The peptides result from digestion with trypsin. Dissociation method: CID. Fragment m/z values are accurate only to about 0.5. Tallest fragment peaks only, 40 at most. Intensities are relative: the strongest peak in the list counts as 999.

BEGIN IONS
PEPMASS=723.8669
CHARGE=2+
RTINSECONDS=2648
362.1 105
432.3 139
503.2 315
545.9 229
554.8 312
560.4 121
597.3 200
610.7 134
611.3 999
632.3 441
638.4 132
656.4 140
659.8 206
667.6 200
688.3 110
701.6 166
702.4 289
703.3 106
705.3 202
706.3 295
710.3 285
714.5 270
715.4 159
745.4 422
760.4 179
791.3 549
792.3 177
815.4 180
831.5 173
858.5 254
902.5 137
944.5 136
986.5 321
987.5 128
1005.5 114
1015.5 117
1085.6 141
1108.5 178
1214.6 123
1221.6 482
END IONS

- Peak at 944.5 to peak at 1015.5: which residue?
  Between the peaks lies a gap of 71.0, matching alanine (A), for which the residue mass is 71.0.

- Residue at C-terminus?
  Arginine, i.e. R.

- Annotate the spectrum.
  {"432.3": "y3 +QER", "503.2": "y4 +A", "632.3": "y5 +E", "745.4": "y6 +L", "858.5": "y7 +L", "986.5": "y8 +Q", "1085.6": "y9 +V", "1214.6": "y10 +E", "362.1": "b3 +TME", "702.4": "b6 +VQL", "815.4": "b7 +L", "944.5": "b8 +E", "1015.5": "b9 +A", "703.3": "b6 13C", "987.5": "y8 13C"}

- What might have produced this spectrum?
  TMEVQLLEAQER
Reliability: 99%

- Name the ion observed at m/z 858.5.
  Peak at m/z 858.5, assigned y7: the last 7 residues (LLEAQER), charge 1+.

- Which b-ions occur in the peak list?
  b3, b6, b7, b8 and b9.

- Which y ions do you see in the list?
  y3, y4, y5, y6, y7, y8, y9 and y10.